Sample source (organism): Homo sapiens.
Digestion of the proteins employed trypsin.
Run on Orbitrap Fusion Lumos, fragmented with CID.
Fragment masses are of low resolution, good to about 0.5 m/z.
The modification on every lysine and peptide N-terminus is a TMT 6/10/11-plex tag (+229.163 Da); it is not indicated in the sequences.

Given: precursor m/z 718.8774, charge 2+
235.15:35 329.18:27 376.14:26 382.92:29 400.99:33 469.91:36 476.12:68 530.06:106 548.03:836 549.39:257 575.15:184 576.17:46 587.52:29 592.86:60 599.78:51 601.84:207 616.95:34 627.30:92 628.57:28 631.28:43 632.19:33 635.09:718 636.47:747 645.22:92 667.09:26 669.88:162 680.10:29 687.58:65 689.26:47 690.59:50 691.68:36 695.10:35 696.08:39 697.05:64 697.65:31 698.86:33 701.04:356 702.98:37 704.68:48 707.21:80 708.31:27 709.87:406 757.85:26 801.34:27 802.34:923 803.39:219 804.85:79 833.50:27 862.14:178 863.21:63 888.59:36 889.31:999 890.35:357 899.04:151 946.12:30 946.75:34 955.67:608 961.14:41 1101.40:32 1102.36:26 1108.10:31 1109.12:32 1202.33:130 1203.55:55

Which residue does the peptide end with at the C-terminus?
E = glutamate.

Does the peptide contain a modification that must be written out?
No.

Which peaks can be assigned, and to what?
y5 (548.03), y6 +S (635.09), y9 +GGL (862.14), b1 +V (329.18), b2 +F (476.12), b3 +V (575.15), b4 +G (632.19), b5 +G (689.26), b6 +L (802.34), b7 +S (889.31), b9 +PD (1101.40), b10 +T (1202.33), y5-H2O (530.06), precursor-H2O^2+ (709.87), b3 isotope (576.17), b6 isotope (803.39), y9 isotope (863.21), b7 isotope (890.35), b9 isotope (1102.36)

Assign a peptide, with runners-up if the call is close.
  VFVGGLSPDTSE (confidence 99%)

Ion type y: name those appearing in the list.
y5, y6 and y9.

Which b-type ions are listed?
b1, b2, b3, b4, b5, b6, b7, b9 and b10.